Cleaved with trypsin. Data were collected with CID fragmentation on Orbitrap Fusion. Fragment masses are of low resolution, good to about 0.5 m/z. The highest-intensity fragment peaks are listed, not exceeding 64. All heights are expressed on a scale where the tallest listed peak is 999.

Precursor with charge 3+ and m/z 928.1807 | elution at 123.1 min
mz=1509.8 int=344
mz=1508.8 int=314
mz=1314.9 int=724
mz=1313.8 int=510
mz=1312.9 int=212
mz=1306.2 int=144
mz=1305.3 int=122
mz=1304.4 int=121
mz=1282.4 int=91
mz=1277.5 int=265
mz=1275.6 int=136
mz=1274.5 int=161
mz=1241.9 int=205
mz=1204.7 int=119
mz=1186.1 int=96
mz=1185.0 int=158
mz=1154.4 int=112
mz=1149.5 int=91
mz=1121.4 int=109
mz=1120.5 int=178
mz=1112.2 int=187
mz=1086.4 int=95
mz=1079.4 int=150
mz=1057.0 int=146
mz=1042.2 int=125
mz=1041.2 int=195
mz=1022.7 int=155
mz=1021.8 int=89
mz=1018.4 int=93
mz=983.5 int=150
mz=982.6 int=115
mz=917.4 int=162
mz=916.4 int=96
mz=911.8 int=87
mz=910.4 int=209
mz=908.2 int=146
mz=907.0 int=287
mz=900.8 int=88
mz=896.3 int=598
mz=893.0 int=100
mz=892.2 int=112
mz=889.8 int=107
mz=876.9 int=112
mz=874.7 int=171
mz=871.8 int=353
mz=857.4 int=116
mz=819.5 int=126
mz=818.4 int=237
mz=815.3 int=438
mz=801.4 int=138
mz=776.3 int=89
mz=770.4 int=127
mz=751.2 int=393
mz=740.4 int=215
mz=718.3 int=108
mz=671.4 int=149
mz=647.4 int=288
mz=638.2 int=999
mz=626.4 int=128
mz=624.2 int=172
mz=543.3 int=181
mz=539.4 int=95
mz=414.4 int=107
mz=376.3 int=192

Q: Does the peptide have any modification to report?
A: Yes (a TMT 6/10/11-plex tag on the N-terminus, a TMT 6/10/11-plex tag on K7 and a TMT 6/10/11-plex tag on K18).

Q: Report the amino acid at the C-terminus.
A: Lysine (K).

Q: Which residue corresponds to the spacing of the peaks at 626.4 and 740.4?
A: The residue matching the gap of 114.0 is asparagine (N), residue mass 114.0.

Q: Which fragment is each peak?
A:
  376.3 y1
  414.4 b2
  539.4 y2
  543.3 b3
  626.4 y3
  638.2 b7^2
  671.4 b4
  740.4 y4
  751.2 b9^2
  801.4 b5-NH3
  815.3 b10^2
  818.4 b5
  819.5 b5 isotope
  871.8 b11^2
  917.4 b6
  983.5 y13^2
  1057.0 y14^2
  1079.4 b15^2
  1120.5 y15^2
  1185.0 y16^2
  1241.9 y17^2
  1508.8 y11
  1509.8 y11 isotope

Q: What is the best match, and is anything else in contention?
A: [TMT6plex]-ALEQFVK[TMT6plex]PEQLDGENSYK[TMT6plex]
Probability correct: 0.99

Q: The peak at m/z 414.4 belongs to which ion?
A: The ion observed at m/z 414.4 is b2. It represents the first 2 residues (AL), charge 1+.

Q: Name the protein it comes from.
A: Ubiquitin carboxyl-terminal hydrolase 42 (USP42, Q9H9J4), residues 273 to 290.

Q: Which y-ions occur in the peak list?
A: y1, y2, y3, y4, y11, y13, y14, y15, y16 and y17.

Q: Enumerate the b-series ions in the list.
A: b2, b3, b4, b5, b6, b7, b9, b10, b11 and b15.